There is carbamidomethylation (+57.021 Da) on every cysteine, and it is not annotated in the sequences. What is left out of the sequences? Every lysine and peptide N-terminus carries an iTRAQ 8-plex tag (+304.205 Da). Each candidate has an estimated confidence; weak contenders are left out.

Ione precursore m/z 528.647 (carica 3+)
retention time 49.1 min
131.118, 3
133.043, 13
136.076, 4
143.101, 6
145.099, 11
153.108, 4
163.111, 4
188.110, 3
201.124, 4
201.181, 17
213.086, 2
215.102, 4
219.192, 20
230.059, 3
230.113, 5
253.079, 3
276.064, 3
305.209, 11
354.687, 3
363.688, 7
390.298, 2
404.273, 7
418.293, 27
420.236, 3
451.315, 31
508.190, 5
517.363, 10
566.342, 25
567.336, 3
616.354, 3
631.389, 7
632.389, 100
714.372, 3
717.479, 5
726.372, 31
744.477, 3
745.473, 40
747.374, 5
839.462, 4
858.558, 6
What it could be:
#1 LVDIICDK | 0.99
Mods: only the fixed ones
Molecular formula: C56[13C]14H122N16[15N]2O20S
Theoretical neutral mass: 1582.9214 Da
Bond coverage: 7 of 7
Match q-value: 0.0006
Observed mass: 1582.919 Da
Peak labels: b3 at 632.389, b4 at 745.473, y1 at 451.315, y3 at 726.372, b1 at 418.293, y2 at 566.342, imm(C(cam)) at 133.043, tag ion at 305.209, b2 at 517.363, y3 2+ at 363.688, b5 at 858.558, a4 at 717.479, internal VD at 215.102, y4 at 839.462, y4 2+ at 420.236, y3-H2O 2+ at 354.687, internal CD at 276.064, a1 at 390.298

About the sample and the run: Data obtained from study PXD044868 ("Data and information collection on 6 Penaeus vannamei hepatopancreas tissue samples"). Source organism: Penaeus vannamei. Experimental condition: material: hepatopancreas; treatment: white spot syndrome virus infection; time: 12 h post infection. Digested with trypsin. MS used: Q Exactive HF.